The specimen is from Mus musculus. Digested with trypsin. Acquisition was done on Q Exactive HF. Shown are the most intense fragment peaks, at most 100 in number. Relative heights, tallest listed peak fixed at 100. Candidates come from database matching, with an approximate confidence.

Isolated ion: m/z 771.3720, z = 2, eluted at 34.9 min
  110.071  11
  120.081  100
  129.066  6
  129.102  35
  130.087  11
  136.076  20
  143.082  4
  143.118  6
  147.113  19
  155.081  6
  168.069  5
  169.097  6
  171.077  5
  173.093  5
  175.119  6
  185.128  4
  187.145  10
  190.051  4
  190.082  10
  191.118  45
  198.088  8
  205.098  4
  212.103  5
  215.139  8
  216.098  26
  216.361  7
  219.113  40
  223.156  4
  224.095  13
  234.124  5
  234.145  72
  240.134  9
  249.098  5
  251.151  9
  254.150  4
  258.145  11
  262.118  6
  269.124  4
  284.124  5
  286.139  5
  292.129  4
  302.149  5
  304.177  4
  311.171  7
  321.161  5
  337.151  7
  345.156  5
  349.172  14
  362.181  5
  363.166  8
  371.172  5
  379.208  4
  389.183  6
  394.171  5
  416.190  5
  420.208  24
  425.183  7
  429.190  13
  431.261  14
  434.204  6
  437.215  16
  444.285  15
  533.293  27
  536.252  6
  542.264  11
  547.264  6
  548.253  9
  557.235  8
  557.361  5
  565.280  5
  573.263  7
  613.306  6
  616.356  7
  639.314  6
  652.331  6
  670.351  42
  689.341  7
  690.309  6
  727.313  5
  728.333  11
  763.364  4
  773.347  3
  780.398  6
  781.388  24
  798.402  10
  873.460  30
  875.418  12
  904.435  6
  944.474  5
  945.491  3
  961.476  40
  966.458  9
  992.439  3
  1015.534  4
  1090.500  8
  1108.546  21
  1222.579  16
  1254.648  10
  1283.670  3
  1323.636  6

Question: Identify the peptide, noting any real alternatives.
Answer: FATNFYQHLADSK, probability 99%

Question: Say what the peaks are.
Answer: 110.07 imm(H) | 120.08 imm(F) | 129.10 y1-H2O | 130.09 y1-NH3 | 136.08 imm(Y) | 147.11 y1 | 155.08 internal AT-H2O | 173.09 internal AT | 185.13 internal LA | 191.12 a2 | 198.09 internal TN-H2O | 216.10 internal TN | 219.11 b2 | 223.16 internal HL-CO | 234.12 internal NF-CO | 234.15 y2 | 251.15 internal HL | 262.12 internal NF | 292.13 internal YQ | 302.15 b3-H2O | 345.16 internal TNF-H2O | 349.17 y3 | 363.17 internal TNF | 379.21 internal QHL | 416.19 b4-H2O | 420.21 y4 | 425.18 internal NFY | 429.19 internal YQH | 434.20 b4 | 437.22 internal HLAD | 533.29 y5 | 670.35 y6 | 727.31 b6-NH3 | 780.40 y7-H2O | 781.39 y7-NH3 | 798.40 y7 | 961.48 y8 | 1108.55 y9 | 1222.58 y10 | 1323.64 y11

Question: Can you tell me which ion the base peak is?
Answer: The peak at m/z 120.081 comes from imm(F), that is, the immonium ion of phenylalanine.

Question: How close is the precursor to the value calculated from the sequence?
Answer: Expected m/z 771.3728; deviation -1.0 ppm.